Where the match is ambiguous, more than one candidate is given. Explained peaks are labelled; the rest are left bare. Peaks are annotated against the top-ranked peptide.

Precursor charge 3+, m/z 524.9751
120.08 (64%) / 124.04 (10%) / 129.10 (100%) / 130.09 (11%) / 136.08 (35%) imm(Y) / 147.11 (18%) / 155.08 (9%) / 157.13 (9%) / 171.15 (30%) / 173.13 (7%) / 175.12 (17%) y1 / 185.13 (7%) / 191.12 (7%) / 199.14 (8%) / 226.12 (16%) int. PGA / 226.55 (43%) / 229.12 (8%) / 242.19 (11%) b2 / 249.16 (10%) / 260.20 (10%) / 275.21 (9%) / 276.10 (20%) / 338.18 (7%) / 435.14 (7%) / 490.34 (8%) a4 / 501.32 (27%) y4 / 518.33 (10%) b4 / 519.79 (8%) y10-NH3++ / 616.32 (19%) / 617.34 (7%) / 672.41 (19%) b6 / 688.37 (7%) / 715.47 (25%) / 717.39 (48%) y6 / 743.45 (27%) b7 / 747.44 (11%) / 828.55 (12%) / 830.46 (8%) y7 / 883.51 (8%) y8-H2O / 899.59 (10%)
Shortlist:
* KIYIPGALTDNVLR 0.99
Calculated monoisotopic mass: 1571.9035 Da
Cleavages seen: 7 of 13
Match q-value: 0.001
Measured neutral mass: 1571.903 Da
Order not shown by the fragments: K1-I2, Y3-I4, P5-G6, T9-D10, N11-L13

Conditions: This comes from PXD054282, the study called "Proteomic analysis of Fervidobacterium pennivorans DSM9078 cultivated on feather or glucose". Origin (species): Fervidobacterium pennivorans DSM 9078. Recorded for this sample: strain: DSM 9078; genome: CP003260. Digestion protease: trypsin. MS instrument: Orbitrap Exploris 480.